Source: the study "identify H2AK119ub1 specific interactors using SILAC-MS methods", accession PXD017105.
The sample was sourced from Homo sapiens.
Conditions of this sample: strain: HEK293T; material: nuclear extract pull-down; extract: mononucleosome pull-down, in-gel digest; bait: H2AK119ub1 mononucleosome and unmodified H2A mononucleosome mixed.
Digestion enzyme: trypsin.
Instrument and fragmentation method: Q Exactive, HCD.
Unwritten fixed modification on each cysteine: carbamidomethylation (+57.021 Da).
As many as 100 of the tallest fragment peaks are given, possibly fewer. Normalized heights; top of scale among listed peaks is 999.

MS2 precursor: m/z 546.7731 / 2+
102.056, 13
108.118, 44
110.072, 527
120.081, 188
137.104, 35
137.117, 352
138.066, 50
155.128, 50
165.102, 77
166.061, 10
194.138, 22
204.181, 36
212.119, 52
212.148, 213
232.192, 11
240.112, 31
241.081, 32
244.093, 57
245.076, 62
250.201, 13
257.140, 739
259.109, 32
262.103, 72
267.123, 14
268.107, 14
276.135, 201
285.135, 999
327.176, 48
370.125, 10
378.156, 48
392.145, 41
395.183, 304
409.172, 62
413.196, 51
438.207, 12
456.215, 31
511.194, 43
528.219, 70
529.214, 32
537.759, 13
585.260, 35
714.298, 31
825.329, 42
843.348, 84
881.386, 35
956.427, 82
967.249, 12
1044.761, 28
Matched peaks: y1-H2O (137.12), y2 (212.15), y7 (843.35), y8 (956.43), y1 (155.13), y3 (327.18), y7-H2O (825.33), b7 (881.39), y5 (585.26), y6 (714.30), y4 (456.22), y2-H2O (194.14), immonium E (102.06), p-H2O²⁺ (537.76), b2 (250.20), y4-H2O (438.21), b2-H2O (232.19)
Candidate peptides:
  K[+8.0142]LEEEEDGK[+8.0142] (confidence 90%)
Mods: a heavy SILAC label on K1 and a heavy SILAC label on K9
Chemical formula: C32[13C]12H73N7[15N]4O20
Calculated monoisotopic mass: 1091.5317 Da
Error: -0.1 ppm
Intensity explained: 21%
Bonds covered: 8 of 8
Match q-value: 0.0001
Protein's organism: Homo sapiens